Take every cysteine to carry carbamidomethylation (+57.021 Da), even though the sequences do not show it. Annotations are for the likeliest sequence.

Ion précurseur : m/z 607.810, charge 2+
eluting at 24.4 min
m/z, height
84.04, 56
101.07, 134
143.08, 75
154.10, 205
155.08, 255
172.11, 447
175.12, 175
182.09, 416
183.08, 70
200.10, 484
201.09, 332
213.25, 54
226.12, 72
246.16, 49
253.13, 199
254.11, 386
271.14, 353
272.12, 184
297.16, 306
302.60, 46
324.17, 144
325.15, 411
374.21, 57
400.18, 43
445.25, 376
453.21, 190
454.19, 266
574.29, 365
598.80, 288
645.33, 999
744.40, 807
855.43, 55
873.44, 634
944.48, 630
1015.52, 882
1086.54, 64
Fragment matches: 84.04 imm(E-H2O), 101.07 a1, 143.08 internal AA, 172.11 a2, 175.12 y1, 182.09 b2-H2O, 183.08 b2-NH3, 200.10 b2, 201.09 internal AE, 246.16 y2, 253.13 b3-H2O, 254.11 b3-NH3, 271.14 b3, 272.12 internal AAE, 324.17 b4-H2O, 325.15 b4-NH3, 374.21 y3, 400.18 internal AEAQ, 445.25 y4, 453.21 b5-H2O, 454.19 b5-NH3, 574.29 y5, 598.80 parent-H2O^2, 645.33 y6, 744.40 y7, 855.43 y8-H2O, 873.44 y8, 944.48 y9, 1015.52 y10, 1086.54 y11
Sequences that fit:
1) QAAAEVAEAQAR (secure)
PTMs: none | Calculated monoisotopic mass: 1213.6051 Da | Intensity explained: 91% | Bonds covered: 11 of 11 | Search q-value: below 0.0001

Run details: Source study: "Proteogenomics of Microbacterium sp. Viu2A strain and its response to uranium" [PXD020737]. This sample is of Microbacterium sp. origin. Sample details: strain: Viu2A. Proteolytic enzyme: trypsin. Which instrument? Q Exactive HF.